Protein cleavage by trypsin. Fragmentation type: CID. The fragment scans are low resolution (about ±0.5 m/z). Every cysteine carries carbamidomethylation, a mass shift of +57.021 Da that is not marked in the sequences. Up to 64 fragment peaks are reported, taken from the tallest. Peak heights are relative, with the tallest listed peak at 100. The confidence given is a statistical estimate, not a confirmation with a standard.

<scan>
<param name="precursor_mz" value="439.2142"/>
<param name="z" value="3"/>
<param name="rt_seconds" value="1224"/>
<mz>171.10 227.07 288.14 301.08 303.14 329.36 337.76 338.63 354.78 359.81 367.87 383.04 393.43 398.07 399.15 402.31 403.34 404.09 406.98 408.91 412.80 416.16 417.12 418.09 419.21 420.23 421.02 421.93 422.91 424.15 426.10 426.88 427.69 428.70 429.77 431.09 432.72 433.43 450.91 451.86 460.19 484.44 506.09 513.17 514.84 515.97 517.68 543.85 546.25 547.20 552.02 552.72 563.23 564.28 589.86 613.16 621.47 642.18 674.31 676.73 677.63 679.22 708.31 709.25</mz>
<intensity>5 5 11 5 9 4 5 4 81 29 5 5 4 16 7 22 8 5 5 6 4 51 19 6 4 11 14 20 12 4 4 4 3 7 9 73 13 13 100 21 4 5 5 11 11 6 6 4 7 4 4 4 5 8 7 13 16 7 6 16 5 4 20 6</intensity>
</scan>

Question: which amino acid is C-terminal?
The residue is arginine (R).

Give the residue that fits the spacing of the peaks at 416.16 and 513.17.
Observed difference: 97.01. Matching residue: proline (P). Residue mass: 97.05.

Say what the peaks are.
y2 at 288.14 | y4 at 546.25 | y5 at 674.31 | y6^2+ at 402.31 | y7^2+ at 450.91 | y9^2+ at 589.86 | b2 at 301.08 | b3 at 416.16 | b4 at 513.17 | b5 at 642.18 | b8^2+ at 514.84 | b3-H2O at 398.07 | precursor-H2O^3+ at 433.43

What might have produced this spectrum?
1. HYDPEKEELR	very high

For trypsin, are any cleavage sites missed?
The chain stayed uncut after K6, which makes 1.

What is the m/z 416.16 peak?
What appears at m/z 416.16 is b3, namely the first 3 residues (HYD), charge 1+.

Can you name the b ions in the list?
b2, b3, b4, b5 and b8.

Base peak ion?
Ion: y7^2+. m/z: 450.91. Corresponds to the last 7 residues (PEKEELR), charge 2+.